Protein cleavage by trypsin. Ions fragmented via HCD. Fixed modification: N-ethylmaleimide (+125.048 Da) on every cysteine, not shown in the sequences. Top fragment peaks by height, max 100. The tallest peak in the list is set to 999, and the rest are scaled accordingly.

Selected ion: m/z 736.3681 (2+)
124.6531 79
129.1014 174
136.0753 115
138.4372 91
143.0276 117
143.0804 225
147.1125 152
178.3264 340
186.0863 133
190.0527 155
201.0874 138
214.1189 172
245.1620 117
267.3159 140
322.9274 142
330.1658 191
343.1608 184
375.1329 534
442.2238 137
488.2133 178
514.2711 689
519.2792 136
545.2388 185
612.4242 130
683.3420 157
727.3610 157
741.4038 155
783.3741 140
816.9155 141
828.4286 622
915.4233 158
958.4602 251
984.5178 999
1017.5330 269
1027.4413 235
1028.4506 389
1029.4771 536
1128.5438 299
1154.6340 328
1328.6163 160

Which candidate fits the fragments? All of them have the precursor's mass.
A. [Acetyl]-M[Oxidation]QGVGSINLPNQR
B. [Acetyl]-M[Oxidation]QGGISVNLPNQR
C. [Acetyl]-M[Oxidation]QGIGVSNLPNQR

C: [Acetyl]-M[Oxidation]QGIGVSNLPNQR. Matching the b and y ions to the spectrum gives 6 for A, 7 for B and 10 for C.

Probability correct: 99%
Matched peaks:
- 514.27: y4
- 741.40: y6
- 828.43: y7
- 984.52: y9
- 1154.63: y11
- 190.05: b1
- 375.13: b3
- 488.21: b4
- 545.24: b5
- 958.46: b9
- 727.36: precursor-H2O++
- 186.09: internal QG